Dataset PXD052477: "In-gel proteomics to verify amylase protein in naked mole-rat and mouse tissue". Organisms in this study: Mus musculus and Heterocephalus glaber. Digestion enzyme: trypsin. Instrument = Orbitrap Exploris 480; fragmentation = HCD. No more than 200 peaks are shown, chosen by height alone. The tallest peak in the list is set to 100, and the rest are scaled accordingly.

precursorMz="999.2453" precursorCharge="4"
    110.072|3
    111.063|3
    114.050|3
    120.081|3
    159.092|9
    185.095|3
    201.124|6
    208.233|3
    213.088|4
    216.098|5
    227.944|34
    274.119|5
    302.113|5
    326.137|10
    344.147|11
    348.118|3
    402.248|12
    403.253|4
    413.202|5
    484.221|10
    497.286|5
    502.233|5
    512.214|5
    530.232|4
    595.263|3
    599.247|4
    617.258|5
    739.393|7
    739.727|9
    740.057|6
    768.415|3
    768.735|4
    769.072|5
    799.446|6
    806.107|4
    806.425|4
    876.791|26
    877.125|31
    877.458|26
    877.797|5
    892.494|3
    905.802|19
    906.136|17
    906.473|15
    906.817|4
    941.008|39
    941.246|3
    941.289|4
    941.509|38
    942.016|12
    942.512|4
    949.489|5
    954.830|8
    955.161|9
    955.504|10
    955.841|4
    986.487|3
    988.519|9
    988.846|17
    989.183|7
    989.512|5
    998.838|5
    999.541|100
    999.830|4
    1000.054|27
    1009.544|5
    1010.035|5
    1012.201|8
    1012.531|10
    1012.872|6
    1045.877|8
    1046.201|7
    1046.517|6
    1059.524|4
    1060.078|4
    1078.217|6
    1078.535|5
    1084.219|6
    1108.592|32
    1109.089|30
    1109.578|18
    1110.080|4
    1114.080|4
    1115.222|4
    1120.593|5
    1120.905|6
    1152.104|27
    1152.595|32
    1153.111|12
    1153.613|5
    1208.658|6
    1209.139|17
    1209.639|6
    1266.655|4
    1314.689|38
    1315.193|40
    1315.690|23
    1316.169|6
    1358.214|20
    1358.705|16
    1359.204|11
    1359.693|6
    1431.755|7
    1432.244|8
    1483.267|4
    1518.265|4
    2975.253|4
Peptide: EVDWSQNTATFSPDISPTHPGEGLVLRPLC[Carbamidomethyl]TADLNR
Probability correct: 99%
Other possibilities: n/a
PTMs: carbamidomethylation on C30 | Formula: C173H269N49O58S | Theoretical neutral mass: 3992.9327 Da | Precursor mass error: +4.9 ppm | Explained intensity: 62% | Bond coverage: 19 of 35 | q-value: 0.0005 | Measured neutral mass: 3992.952 Da
Marked peaks:
- immonium H, 110.07
- immonium F, 120.08
- immonium W, 159.09
- int(SP), 185.10
- a2, 201.12
- int(PD), 213.09
- int(SQ), 216.10
- int(WS), 274.12
- int(DW), 302.11
- b3-H2O, 326.14
- b3, 344.15
- y3, 402.25
- y3+i, 403.25
- a4, 502.23
- b4-H2O, 512.21
- b4, 530.23
- b5-H2O, 599.25
- b5, 617.26
- y20³⁺, 739.39
- y20³⁺+i, 739.73
- y20³⁺+2i, 740.06
- y21³⁺, 768.42
- y14²⁺, 799.45
- y22³⁺, 806.11
- y24³⁺, 876.79
- y24³⁺+i, 877.13
- y24³⁺+2i, 877.46
- y24³⁺+3i, 877.80
- y16²⁺, 892.49
- y25³⁺, 905.80
- y25³⁺+i, 906.14
- y25³⁺+2i, 906.47
- y17²⁺, 941.01
- y17²⁺+i, 941.51
- y17²⁺+2i, 942.02
- y17²⁺+3i, 942.51
- y26³⁺, 954.83
- y26³⁺+i, 955.16
- y27³⁺, 988.52
- y27³⁺+i, 988.85
- y27³⁺+2i, 989.18
- y27³⁺+3i, 989.51
- y18²⁺, 1009.54
- y28³⁺, 1012.20
- y28³⁺+i, 1012.53
- y28³⁺+2i, 1012.87
- y29³⁺, 1045.88
- y9, 1059.52
- y19²⁺, 1060.08
- y20²⁺, 1108.59
- y20²⁺+i, 1109.09
- y21²⁺, 1152.10
- y22²⁺, 1208.66
- y24²⁺, 1314.69
- y24²⁺+i, 1315.19
- y24²⁺+2i, 1315.69
- y25²⁺, 1358.21
- y25²⁺+i, 1358.71
- y25²⁺+2i, 1359.20
- y26²⁺, 1431.76